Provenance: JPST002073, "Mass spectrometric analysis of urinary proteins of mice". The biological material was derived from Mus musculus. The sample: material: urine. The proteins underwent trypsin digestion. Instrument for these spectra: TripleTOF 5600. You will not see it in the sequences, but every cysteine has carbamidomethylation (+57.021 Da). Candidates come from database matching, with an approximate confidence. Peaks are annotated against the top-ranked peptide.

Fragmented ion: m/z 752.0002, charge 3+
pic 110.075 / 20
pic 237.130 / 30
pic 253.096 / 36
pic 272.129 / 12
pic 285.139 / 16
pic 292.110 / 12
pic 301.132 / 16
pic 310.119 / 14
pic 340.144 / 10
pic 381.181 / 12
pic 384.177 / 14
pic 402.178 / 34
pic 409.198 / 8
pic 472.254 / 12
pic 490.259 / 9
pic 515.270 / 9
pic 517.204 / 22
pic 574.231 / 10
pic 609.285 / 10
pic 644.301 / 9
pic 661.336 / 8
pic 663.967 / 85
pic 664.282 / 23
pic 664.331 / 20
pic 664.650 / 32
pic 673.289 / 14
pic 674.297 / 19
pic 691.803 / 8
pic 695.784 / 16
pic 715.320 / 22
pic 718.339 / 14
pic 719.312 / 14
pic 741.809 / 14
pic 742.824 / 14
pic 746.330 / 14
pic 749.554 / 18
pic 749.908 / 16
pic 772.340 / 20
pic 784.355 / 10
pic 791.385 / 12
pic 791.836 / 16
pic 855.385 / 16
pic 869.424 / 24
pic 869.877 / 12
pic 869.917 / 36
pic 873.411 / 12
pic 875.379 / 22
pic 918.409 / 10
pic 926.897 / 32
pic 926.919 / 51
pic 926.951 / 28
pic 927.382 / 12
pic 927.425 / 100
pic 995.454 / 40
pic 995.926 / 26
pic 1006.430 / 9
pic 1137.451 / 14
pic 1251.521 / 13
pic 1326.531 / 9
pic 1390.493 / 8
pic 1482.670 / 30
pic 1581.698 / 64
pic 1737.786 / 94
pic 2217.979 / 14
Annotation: {"661.336": "y5", "1482.670": "y12", "1581.698": "y13", "1737.786": "y15", "869.424": "y15++", "926.919": "y16++", "995.454": "y17++", "402.178": "b3", "517.204": "b4", "574.231": "b5", "673.289": "b6", "873.411": "b8", "515.270": "y4-NH3", "644.301": "y5-NH3", "875.379": "y7-NH3", "1006.430": "y8-NH3", "1137.451": "y9-NH3", "1251.521": "y10-NH3", "918.409": "y16-NH3++", "855.385": "b8-H2O", "746.330": "precursor-NH3+++", "927.425": "y16++ 13C"}
Likeliest peptide: TYHDGVVTINMMCAESNRR
Reliability: high, 90%
Chemical formula: C91H148N30O31S3; Calculated mass: 2253.0089 Da; Bonds covered: 8 of 18; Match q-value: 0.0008; Source protein: Complement factor D (Cfd, P03953); Organism: Mus musculus; Measured neutral mass: 2252.979 Da; Residues the ladder does not order: T1-Y2, I9-A14, E15-R19